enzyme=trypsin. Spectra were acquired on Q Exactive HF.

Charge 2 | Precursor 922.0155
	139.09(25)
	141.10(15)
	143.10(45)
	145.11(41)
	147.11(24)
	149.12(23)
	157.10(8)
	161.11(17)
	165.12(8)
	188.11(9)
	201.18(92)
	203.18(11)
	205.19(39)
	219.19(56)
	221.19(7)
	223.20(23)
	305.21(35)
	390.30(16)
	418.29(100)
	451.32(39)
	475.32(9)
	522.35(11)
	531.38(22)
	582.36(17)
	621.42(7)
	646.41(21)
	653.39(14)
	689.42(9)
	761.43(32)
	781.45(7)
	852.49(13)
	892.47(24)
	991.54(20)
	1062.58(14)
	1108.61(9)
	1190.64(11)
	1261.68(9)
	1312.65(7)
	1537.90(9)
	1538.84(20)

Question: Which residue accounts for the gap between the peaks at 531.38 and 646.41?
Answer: A difference of 115.03 is observed; it matches aspartate (D), residue mass 115.03.

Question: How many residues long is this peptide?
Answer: 11 residues.

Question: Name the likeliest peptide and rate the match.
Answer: (+304.21)-LIDDMVAQAMK(+304.21)
Certainty: very high

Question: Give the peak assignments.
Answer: 418.29: b1, 451.32: y1, 305.21: whole tag, 761.43: b4, 892.47: b5, 531.38: b2, 646.41: b3, 991.54: b6, 582.36: y2, 390.30: a1, 1062.58: b7, 653.39: y3, 852.49: y5, 1190.64: b8, 1261.68: b9, 781.45: y4, 1312.65: y9

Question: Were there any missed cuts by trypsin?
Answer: No missed sites.

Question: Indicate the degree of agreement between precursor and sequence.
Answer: The theoretical m/z is 922.0175, which gives an error of -2.2 ppm.